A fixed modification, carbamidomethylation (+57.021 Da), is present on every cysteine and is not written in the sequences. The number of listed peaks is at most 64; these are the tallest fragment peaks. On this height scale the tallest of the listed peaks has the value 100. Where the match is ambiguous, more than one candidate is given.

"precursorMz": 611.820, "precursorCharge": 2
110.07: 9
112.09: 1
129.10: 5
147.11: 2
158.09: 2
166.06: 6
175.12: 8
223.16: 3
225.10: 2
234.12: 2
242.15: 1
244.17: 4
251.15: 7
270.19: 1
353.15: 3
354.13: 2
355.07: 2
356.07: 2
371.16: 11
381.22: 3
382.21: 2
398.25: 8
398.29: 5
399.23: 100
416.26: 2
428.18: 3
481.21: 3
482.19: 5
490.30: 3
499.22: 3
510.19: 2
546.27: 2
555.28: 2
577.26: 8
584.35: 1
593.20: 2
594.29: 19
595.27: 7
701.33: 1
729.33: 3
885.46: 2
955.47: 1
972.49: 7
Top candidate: IHSGVYANHPK, 0.99
Calculated mass: 1221.6255 Da | Matched intensity: 18% | Bonds covered: 6 of 10 | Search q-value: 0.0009 | Neutral mass: 1221.625 Da | Order taken from the database: G4-N8
Ion assignments:
110.07: 9 <Imm-H>
112.09: 1 <unknown>
129.10: 5 <y1-H2O>
147.11: 2 <y1>
158.09: 2 <unknown>
166.06: 6 <unknown>
175.12: 8 <unknown>
223.16: 3 <a2>
225.10: 2 <unknown>
234.12: 2 <unknown>
242.15: 1 <unknown>
244.17: 4 <y2>
251.15: 7 <b2>
270.19: 1 <unknown>
353.15: 3 <unknown>
354.13: 2 <unknown>
355.07: 2 <unknown>
356.07: 2 <unknown>
371.16: 11 <unknown>
381.22: 3 <y3>
382.21: 2 <unknown>
398.25: 8 <unknown>
398.29: 5 <unknown>
399.23: 100 <unknown>
416.26: 2 <unknown>
428.18: 3 <unknown>
481.21: 3 <unknown>
482.19: 5 <unknown>
490.30: 3 <unknown>
499.22: 3 <unknown>
510.19: 2 <unknown>
546.27: 2 <y10-H2O(2+)>
555.28: 2 <y10(2+)>
577.26: 8 <unknown>
584.35: 1 <unknown>
593.20: 2 <unknown>
594.29: 19 <unknown>
595.27: 7 <unknown>
701.33: 1 <unknown>
729.33: 3 <unknown>
885.46: 2 <y8>
955.47: 1 <y9-NH3>
972.49: 7 <y9>

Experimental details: For digestion, trypsin was used. Instrument: Orbitrap Exploris 480 (fragmentation by HCD).